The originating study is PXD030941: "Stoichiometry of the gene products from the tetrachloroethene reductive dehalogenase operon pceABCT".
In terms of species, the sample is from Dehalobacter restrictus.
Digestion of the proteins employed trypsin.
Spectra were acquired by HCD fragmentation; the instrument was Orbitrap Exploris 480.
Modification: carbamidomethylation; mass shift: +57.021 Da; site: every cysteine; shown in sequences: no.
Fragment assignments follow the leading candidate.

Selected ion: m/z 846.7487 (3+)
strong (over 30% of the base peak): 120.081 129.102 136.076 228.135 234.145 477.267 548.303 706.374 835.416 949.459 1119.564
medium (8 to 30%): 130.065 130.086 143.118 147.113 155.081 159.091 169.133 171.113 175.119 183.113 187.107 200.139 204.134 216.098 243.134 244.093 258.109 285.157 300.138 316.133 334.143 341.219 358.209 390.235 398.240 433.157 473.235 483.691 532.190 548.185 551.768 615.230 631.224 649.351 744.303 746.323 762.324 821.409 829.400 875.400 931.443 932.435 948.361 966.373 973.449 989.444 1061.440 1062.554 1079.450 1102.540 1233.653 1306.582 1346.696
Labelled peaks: 129.102 = y(1)-H2O, 130.086 = y(1)-NH3, 143.118 = int. LG-CO, 147.113 = y(1), 155.081 = int. PG, 171.113 = int. LG, 187.107 = b(2), 200.139 = int. LN-CO, 216.098 = int. ASG, 228.135 = int. LN, 234.145 = y(2), 244.093 = int. NE, 285.157 = int. NLG, 316.133 = b(3)-H2O, 334.143 = b(3), 341.219 = int. ILN, 390.235 = y(4), 398.240 = int. LNLG, 433.157 = int. M[Oxidation]PGM, 477.267 = y(5), 532.190 = int. PGMMD, 548.303 = y(6), 551.768 = y(12)-NH3++, 649.351 = y(7), 706.374 = y(8), 835.416 = y(9), 931.443 = y(10)-H2O, 932.435 = y(10)-NH3, 948.361 = b(9)-H2O, 949.459 = y(10), 966.373 = b(9), 1061.440 = b(10)-H2O, 1079.450 = b(10), 1102.540 = y(12)-NH3, 1119.564 = y(12), 1306.582 = b(12), 1346.696 = y(14)
Best match: VSM[Oxidation]PGMMDTILNLGLNEGTASGVSK (more likely than not); or VSMPGMM[Oxidation]DTILNLGLNEGTASGVSK (less likely); or VSMPGM[Oxidation]MDTILNLGLNEGTASGVSK (less likely)
Positional isomers that this scan does not fully resolve.
Protein's organism: Dehalobacter restrictus | Observed mass: 2537.224 Da